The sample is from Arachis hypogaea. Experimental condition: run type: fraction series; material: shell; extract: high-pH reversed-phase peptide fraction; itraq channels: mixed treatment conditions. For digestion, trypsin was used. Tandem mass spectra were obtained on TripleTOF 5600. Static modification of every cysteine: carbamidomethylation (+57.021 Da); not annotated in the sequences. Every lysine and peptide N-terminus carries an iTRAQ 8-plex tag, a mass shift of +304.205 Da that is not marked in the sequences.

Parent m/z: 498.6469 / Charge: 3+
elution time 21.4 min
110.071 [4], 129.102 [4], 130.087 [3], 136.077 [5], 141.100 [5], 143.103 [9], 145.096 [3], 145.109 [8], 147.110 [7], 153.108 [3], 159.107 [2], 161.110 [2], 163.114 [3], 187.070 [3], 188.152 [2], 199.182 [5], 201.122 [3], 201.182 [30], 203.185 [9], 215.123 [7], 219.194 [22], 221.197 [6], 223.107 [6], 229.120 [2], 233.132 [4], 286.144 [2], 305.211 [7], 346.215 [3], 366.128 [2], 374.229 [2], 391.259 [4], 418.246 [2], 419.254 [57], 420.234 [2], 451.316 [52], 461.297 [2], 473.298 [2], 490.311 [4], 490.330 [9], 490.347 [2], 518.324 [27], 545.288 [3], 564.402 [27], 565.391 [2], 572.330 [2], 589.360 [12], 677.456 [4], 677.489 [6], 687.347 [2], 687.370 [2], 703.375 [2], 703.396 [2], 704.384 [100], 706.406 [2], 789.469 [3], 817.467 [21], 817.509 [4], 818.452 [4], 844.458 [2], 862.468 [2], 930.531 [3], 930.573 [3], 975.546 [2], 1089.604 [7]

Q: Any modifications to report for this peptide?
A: No, nothing to report.

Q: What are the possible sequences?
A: NVADIIIK
Confidence in the match: confident

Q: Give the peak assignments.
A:
mz,ion
451.316,y1
564.402,y2
677.489,y3
419.254,b1
518.324,b2
589.360,b3
704.384,b4
817.467,b5
572.330,b3-NH3
687.370,b4-NH3
391.259,a1
490.330,a2
187.070,int(AD)
201.122,int(DI-CO)
229.120,int(DI)
305.211,tag ion

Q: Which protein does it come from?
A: ACT domain-containing protein (Ahy_B03g068763, A0A445AAT5), residues 109 to 116 (not unique: other genes encoding it, 1).